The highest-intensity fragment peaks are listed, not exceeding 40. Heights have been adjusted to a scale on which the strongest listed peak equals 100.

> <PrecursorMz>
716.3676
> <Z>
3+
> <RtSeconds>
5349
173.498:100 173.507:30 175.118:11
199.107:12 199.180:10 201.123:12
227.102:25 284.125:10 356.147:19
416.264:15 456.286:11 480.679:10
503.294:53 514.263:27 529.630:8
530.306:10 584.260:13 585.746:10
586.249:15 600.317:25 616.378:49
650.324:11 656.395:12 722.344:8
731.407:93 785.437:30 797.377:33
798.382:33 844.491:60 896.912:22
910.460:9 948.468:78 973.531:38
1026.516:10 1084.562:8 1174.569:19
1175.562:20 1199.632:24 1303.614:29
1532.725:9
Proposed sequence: KLDVSIEM[Dioxidation]PEELDISQLR
Probability: 90%
Mods: dioxidation on M8
Elemental formula: C91H155N23O34S
Calculated mass: 2146.0827 Da
Precursor error: -0.8 ppm
Ion assignments: 731.407 y6, 948.468 b8, 844.491 y7, 503.294 y4, 616.378 y5, 973.531 y8, 785.437 b7, 1303.614 b11, 514.263 b9-H2O²⁺, 227.102 int PE, 600.317 y10²⁺, 1199.632 y10, 1174.569 b10, 356.147 int PEE, 416.264 y3, 584.260 int PEELD, 656.395 b6, 201.123 int SI, 199.107 int PE-CO, 175.118 y1, 456.286 b4, 1084.562 y9-H2O

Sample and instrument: Biological source: Sus scrofa. Experimental condition: material: small intestinal submucosa; treatment: decellularized (commercial). The digesting enzyme was trypsin. Recorded on Orbitrap Fusion.